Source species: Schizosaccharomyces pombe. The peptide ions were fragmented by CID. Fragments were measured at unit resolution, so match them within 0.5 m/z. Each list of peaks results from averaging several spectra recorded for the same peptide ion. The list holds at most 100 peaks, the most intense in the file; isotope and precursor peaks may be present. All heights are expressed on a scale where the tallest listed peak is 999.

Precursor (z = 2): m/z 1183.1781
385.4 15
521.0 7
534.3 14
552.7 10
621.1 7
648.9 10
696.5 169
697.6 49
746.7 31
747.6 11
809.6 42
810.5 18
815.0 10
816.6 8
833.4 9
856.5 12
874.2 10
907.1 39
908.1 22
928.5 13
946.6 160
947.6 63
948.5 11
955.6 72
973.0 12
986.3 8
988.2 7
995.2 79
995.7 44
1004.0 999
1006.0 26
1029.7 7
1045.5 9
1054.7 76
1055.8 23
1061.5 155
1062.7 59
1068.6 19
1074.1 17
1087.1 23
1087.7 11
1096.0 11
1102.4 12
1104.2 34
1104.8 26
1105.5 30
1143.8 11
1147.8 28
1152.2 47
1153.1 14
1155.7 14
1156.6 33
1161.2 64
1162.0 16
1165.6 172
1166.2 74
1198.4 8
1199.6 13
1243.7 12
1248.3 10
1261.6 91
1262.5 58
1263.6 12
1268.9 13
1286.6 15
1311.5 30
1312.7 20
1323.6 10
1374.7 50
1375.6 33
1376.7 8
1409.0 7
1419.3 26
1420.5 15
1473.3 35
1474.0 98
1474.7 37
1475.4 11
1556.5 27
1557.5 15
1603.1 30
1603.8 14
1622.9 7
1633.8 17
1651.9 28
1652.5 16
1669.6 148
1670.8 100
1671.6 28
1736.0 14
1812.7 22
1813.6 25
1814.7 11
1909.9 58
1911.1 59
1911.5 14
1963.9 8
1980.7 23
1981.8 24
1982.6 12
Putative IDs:
  GVTTPPPLEVISIDHLPTLLPR: 99%
Modified residues: none; Elemental formula: C109H181N27O31; Cleavages seen: 11 of 21; Organism: Schizosaccharomyces pombe
Assigned peaks: 696.5 y6, 697.6 y6 isotope, 809.6 y7, 810.5 y7 isotope, 907.1 y16++, 946.6 y8, 947.6 y8 isotope, 955.6 y17++, 1004.0 y18++, 1054.7 y19++, 1061.5 y9, 1062.7 y9 isotope, 1156.6 y10-H2O, 1261.6 y11, 1262.5 y11 isotope, 1374.7 y12, 1375.6 y12 isotope, 1474.0 y13, 1651.9 b16-H2O, 1669.6 b16, 1909.9 y17, 1911.1 y17 isotope